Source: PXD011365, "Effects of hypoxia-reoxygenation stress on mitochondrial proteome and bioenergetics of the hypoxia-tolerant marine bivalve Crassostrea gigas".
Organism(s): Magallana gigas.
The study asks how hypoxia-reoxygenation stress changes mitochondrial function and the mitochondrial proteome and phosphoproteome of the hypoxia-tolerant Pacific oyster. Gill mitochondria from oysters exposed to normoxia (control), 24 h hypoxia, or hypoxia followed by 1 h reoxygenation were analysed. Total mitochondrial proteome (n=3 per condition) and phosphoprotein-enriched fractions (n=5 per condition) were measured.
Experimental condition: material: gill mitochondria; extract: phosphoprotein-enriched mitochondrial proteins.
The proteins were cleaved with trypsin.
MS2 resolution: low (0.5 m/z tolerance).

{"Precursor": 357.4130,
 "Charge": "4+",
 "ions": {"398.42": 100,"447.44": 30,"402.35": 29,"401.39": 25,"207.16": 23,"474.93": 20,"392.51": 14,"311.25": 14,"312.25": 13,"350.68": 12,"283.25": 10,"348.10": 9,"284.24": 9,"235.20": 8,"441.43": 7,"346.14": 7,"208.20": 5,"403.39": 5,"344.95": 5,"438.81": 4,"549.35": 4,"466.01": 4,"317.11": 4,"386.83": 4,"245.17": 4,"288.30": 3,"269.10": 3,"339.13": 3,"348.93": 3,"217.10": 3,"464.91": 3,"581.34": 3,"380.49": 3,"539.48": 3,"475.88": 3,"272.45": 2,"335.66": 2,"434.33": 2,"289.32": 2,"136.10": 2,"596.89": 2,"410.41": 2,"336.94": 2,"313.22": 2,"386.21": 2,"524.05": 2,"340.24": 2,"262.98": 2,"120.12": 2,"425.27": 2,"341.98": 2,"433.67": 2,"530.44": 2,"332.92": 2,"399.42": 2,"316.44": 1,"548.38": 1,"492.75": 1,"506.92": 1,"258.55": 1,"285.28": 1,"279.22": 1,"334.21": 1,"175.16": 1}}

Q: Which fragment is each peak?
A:
y(6)++ 401.39
y(7)++ +F 474.93
y(9)++ +DE 596.89
y(9)+++ 398.42
y(10)+++ +F 447.44
b(2) +SF 235.20
b(2)-H2O 217.10
a(2) 207.16

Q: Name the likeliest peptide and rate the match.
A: SFDEFEKEMHK
Match probability: 99%

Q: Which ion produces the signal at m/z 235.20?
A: m/z 235.20 represents b(2), namely the first 2 residues (SF), charge 1+.

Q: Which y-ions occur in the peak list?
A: y6, y7, y9 and y10.

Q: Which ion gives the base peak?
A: m/z 398.42 is due to y(9)+++, that is, the last 9 residues (DEFEKEMHK), charge 3+.